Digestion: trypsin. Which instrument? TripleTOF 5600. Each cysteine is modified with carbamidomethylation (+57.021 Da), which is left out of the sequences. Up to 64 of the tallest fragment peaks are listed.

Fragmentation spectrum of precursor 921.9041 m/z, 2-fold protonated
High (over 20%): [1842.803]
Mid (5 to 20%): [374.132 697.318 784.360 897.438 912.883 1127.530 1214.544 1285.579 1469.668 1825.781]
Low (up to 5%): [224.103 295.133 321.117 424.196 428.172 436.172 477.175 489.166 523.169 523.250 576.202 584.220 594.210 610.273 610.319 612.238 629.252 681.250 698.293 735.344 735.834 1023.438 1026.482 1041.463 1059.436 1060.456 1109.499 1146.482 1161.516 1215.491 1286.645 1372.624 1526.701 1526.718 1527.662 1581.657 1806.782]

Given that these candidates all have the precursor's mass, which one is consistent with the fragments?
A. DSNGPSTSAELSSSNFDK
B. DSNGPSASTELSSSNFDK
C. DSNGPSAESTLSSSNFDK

B fits best.

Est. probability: 99%
Assigned peaks:
ion	m/z
y4	523.250
y5	610.273
y6	697.318
y7	784.360
y8	897.438
y9	1026.482
y10	1127.530
y11	1214.544
y12	1285.579
y13	1372.624
y14	1469.668
y14^2	735.344
y15	1526.701
b4	374.132
b7	629.252
b12	1146.482
b16	1581.657
y10-H2O	1109.499
b7-NH3	612.238
b11-H2O	1041.463
b13-H2O	1215.491
prec-H2O^2	912.883
prec	1842.803